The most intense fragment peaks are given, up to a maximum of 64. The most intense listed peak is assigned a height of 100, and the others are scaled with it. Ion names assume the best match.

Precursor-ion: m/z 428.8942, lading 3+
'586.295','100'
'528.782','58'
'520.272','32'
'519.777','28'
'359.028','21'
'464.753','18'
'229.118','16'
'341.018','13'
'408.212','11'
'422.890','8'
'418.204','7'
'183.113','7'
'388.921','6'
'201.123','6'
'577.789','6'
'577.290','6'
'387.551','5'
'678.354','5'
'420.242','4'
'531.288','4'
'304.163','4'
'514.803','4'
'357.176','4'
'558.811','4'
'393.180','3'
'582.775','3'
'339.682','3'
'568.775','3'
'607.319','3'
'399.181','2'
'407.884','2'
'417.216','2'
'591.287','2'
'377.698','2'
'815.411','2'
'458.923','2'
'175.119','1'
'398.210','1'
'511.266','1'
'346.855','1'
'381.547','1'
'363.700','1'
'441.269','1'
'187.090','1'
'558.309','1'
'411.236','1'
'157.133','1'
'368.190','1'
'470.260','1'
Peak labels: 175.12 y1 +R, 304.16 y2 +E, 418.20 y3 +N, 531.29 y4 +I, 678.35 y5 +F, 339.68 y5++, 815.41 y6 +H, 408.21 y6++, 464.75 y7++ +I, 528.78 y8++ +Q, 586.30 y9++ +D, 229.12 b2 +LD, 357.18 b3 +Q, 470.26 b4 +I, 607.32 b5 +H, 377.70 b6++ +F, 519.78 y8-H2O++, 520.27 y8-NH3++, 577.29 y9-H2O++, 201.12 a2, 422.89 precursor-H2O+++, 577.79 y9-H2O++ 13C
Peptide: LDQIHFINER (near certain, 99%)
Molecular formula: C57H89N17O17
Calculated monoisotopic mass: 1283.6622 Da
Precursor error: -1.1 ppm
Backbone bonds with an ion: 9 of 9
From protein: E1A-binding protein p400 (Ep400, Q8CHI8)
Neutral mass: 1283.661 Da

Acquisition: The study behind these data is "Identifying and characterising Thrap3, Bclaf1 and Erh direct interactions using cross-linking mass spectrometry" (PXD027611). Source species: Mus musculus. Experimental condition: strain: mouse embryonic stem cells; material: nuclear extract; treatment: DSSO cross-linking; extract: anti-ARID1A immunoprecipitation, high-pH reversed-phase fractionated. Proteolysis was carried out with trypsin. Acquisition: CID on Orbitrap Fusion Lumos.